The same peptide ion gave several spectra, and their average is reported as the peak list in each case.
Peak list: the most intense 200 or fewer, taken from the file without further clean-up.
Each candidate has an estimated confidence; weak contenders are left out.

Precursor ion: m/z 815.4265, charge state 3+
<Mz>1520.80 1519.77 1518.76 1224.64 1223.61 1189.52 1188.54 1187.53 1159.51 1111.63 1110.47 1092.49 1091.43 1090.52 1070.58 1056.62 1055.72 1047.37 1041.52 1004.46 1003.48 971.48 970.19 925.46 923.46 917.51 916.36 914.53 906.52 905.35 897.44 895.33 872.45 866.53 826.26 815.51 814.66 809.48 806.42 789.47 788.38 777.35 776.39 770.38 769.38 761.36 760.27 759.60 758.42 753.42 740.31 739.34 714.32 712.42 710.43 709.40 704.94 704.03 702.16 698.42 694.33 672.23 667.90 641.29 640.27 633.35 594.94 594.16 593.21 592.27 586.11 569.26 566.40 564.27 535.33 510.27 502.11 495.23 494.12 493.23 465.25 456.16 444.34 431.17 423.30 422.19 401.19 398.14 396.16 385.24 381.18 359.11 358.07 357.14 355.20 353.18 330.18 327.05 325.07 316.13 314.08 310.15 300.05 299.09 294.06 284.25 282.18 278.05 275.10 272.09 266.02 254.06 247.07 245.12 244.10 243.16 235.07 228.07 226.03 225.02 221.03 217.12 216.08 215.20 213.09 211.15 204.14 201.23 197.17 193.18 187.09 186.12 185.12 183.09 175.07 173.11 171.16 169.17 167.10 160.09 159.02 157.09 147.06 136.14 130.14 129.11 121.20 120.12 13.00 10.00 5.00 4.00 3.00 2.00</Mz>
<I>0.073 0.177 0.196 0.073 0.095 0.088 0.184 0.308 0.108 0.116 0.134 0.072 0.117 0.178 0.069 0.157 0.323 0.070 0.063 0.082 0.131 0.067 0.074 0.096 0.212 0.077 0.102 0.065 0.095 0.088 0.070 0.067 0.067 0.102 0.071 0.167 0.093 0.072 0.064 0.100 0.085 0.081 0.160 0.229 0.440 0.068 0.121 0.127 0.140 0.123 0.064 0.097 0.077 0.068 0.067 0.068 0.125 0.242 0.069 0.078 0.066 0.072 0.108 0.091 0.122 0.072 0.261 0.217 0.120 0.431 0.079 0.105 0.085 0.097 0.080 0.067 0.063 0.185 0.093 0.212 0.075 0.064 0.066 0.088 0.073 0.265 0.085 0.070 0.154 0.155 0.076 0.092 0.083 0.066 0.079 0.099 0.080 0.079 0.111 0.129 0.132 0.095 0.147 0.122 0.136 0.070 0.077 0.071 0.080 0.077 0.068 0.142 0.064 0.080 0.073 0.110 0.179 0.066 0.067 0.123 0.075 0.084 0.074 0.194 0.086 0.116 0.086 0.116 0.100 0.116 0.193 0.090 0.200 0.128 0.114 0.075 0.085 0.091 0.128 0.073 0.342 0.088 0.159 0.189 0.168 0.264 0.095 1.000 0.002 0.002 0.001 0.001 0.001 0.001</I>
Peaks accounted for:
  147.06 y1
  204.14 y2
  275.10 y3
  422.19 y4
  535.33 y5
  769.38 y7
  385.24 y7++
  916.36 y8
  1003.48 y9
  1090.52 y10
  1187.53 y11
  667.90 y12++
  1518.76 y14
  1055.72 y20++
  187.09 b2
  431.17 b4
  1110.47 b11
  129.11 y1-H2O
  316.13 b3-H2O
  510.27 b5-H2O
  739.34 b7-NH3
  712.42 b14-H2O++
  159.02 a2
  120.12 Imm-F
  423.30 y4 13C
  770.38 y7 13C
  1004.46 y9 13C
  1091.43 y10 13C
  1111.63 b11 13C
  1188.54 y11 13C
  1519.77 y14 13C
Candidates:
- VSFPPVQ(+0.98)AVPSFPSSFPHLFAGK (0.99)
Mods: deamidation on Q7
Calculated monoisotopic mass: 2443.2576 Da
Order not shown by the fragments: V1-S2, P5-V9, P10-S11, P17-H18

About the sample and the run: The analysed material came from Zea mays. MS/MS fragmentation: HCD. Low-resolution MS/MS; allow 0.5 m/z on fragment masses.